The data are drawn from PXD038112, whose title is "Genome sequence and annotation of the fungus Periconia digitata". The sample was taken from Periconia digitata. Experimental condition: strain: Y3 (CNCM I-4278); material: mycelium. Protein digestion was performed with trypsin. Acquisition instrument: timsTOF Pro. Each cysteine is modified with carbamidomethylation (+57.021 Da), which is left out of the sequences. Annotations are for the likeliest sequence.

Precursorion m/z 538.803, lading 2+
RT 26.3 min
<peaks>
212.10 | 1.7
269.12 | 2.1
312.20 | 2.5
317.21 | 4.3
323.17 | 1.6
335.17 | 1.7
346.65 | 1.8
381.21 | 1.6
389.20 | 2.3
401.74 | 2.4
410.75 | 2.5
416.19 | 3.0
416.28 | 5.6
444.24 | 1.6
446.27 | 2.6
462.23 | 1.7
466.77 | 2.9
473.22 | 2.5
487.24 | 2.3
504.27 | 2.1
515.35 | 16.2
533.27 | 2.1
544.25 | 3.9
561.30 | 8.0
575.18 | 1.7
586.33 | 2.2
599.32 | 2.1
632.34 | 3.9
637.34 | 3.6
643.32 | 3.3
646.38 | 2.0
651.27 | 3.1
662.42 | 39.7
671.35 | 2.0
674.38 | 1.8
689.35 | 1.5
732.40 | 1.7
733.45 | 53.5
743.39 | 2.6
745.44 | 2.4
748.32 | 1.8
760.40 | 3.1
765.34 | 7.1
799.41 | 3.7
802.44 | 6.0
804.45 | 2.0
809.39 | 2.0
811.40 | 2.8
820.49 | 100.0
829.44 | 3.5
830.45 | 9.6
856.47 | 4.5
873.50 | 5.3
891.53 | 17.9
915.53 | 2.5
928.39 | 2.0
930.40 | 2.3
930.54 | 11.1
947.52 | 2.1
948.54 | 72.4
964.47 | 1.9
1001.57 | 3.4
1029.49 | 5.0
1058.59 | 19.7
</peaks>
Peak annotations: y4 416.28 | y5 515.35 | y6 662.42 | y7 733.45 | y8 820.49 | y8^2 410.75 | y9 891.53 | y9^2 446.27 | y10 948.54 | b9 760.40 | y8-H2O^2 401.74 | y10-H2O 930.54 | y11-H2O 1001.57 | b7-H2O 544.25 | b8-H2O 643.32 | a9 732.40
Likeliest peptide: GAGASAFVVGIK (confidence 99%)
Mods: none; Elemental formula: C49H81N13O14; Calculated monoisotopic mass: 1075.6026 Da; Bonds covered: 8 of 11; Protein match: Amino acid permease/ SLC12A domain-containing protein (PDIGIT_LOCUS14753, A0A9W4XRH4); Protein positions: 309-320; Species: Periconia digitata; Stretches of unproven order: G1-A2, G10-K12